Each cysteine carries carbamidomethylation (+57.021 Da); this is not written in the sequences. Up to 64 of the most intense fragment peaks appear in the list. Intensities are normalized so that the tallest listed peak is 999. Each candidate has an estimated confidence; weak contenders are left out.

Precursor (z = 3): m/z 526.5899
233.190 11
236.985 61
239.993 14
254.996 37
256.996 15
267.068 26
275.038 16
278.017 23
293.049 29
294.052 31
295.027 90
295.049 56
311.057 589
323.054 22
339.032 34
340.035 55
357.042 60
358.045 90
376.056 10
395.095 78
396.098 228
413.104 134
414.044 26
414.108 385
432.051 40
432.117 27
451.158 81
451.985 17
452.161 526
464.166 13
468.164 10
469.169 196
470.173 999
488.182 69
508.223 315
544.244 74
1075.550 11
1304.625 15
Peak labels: y(9) = 1075.550 | y(11) = 1304.625
Call: SSVNDIGDDWK[Methyl]ATR
Posterior probability: 10%
Other contenders: SSVNDIGD[Methyl]DWKATR (confidence 10%); SSVNDIGDD[Methyl]WKATR (confidence 10%)
The site of the modification is ambiguous.
Precursor neutral mass: 1576.748 Da

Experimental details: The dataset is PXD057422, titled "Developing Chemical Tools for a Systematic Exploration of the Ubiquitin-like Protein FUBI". Species: Homo sapiens. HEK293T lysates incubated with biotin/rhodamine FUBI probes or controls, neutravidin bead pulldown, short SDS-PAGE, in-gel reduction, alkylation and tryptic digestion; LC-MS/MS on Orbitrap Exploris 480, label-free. Proteins were subjected to digestion with trypsin. The mass spectrometer used for acquisition was Orbitrap Exploris 480. The software merged each recognised isotope cluster into one peak at charge 1.